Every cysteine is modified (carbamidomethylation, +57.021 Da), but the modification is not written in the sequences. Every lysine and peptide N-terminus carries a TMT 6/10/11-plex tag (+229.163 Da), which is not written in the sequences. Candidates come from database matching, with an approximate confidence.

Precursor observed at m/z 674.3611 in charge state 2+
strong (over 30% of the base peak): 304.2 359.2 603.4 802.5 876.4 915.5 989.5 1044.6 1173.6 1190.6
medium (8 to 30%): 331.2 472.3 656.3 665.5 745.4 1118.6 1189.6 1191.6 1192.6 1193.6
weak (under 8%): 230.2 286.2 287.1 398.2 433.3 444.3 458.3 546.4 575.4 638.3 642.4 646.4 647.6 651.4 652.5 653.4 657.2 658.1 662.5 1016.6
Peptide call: EIMAQLEER, high
Elemental formula: C54[13C]4H99N14[15N]O19S | Explained intensity: 75% | Bond coverage: 7 of 8 | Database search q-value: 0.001 | Organism: Homo sapiens | Precursor neutral mass: 1346.708 Da | Stretches of unproven order: A4-Q5
Ions assigned: 286.2 [y2-18], 287.1 [y2-17], 304.2 [y2], 331.2 [a1], 359.2 [b1], 433.3 [y3], 444.3 [a2], 472.3 [b2], 546.4 [y4], 575.4 [a3], 603.4 [b3], 646.4 [a4], 656.3 [y5-18 or b4-18], 665.5 [precursor-18(2+)], 745.4 [y6], 802.5 [b5], 876.4 [y7], 915.5 [b6], 989.5 [y8], 1016.6 [a7], 1044.6 [b7], 1173.6 [b8]

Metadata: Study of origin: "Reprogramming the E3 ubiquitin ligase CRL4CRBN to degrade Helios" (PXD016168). The sample was obtained from Homo sapiens. Sample conditions: run type: fraction series; strain: Jurkat; material: cells; health: T-cell acute lymphoblastic leukemia cell line; time: 4 hours; tmt channels: vehicle (DMSO) x3, ALV1 1 µM, ALV2 1 µM; fraction: 3. Enzyme: trypsin. Measured on Orbitrap Fusion Lumos (CID). Low-resolution MS/MS; allow 0.5 m/z on fragment masses.